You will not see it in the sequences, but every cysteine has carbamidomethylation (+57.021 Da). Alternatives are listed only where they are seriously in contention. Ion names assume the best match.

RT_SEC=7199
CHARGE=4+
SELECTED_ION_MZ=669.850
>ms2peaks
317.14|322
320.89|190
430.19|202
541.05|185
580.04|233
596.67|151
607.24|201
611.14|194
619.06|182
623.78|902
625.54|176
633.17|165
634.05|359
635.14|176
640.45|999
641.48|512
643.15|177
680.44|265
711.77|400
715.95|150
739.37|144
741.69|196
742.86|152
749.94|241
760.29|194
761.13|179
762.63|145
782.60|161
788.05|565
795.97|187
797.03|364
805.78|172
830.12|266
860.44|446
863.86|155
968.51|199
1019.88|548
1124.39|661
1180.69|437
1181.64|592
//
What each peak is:
317.14 y3
430.19 y4
640.45 y6
320.89 y6²⁺
741.69 y7
715.95 y13²⁺
607.24 b5
623.78 b11²⁺
680.44 b12²⁺
760.29 b13²⁺
795.97 b14²⁺
860.44 b15²⁺
968.51 b17²⁺
1124.39 b20²⁺
1180.69 b21²⁺
641.48 y6 iso1
ID: DQEAYVKLVEALCAESETPLIKVA
Confidence: fairly high
Modified residues: only the fixed ones
Molecular formula: C118H194N28O40S
Calculated monoisotopic mass: 2675.3728 Da
Bonds covered: 10 of 23
Source protein: Small ribosomal subunit protein eS12A (rps1201, O14062)
Protein positions: 72-95
Organism: Schizosaccharomyces pombe

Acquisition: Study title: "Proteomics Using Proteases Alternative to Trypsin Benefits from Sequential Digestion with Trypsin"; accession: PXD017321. This one is from Schizosaccharomyces pombe OY26. Conditions of this sample: strain: oy26; material: whole cell lysate; extract: in-gel digest with AspN. The digestion used Asp-N. Tandem mass spectra were obtained on LTQ Orbitrap Elite by means of CID fragmentation. Fragment masses are of low resolution, good to about 0.5 m/z.